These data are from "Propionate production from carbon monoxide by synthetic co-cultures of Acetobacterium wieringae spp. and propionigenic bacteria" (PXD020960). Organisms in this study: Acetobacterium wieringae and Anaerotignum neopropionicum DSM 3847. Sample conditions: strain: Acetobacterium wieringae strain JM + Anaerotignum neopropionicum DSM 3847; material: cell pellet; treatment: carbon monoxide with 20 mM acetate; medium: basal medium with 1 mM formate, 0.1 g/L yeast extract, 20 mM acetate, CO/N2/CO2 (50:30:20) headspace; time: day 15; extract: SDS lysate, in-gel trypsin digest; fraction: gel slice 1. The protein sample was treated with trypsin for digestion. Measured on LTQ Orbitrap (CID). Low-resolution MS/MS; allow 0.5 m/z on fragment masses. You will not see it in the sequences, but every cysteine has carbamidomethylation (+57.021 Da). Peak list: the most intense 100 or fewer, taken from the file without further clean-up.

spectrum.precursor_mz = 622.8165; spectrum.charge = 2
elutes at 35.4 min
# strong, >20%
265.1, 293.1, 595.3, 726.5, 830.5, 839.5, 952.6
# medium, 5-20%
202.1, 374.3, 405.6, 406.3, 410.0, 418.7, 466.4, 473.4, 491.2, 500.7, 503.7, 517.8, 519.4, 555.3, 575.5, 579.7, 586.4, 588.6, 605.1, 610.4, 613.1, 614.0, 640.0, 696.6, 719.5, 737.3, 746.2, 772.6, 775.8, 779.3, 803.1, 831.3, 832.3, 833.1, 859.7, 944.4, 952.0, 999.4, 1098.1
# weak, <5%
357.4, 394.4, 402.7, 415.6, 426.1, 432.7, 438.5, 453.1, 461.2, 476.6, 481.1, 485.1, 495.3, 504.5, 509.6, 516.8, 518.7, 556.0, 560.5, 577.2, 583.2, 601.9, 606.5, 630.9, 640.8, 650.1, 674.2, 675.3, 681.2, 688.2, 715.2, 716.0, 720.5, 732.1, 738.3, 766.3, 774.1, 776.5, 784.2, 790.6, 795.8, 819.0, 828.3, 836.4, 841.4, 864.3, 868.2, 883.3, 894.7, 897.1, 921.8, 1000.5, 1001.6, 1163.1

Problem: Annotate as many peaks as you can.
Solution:
466.4: y4
595.3: y5
726.5: y6
839.5: y7
952.6: y8
293.1: b2
406.3: b3
519.4: b4
779.3: b6
836.4: b7
999.4: b8
265.1: a2
491.2: a4
614.0: p-18^2+
1000.5: b8 13C

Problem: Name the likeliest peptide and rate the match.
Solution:
#1 YEILMEGYVK (prob. 0.99)

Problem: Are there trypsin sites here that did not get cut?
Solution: It has none.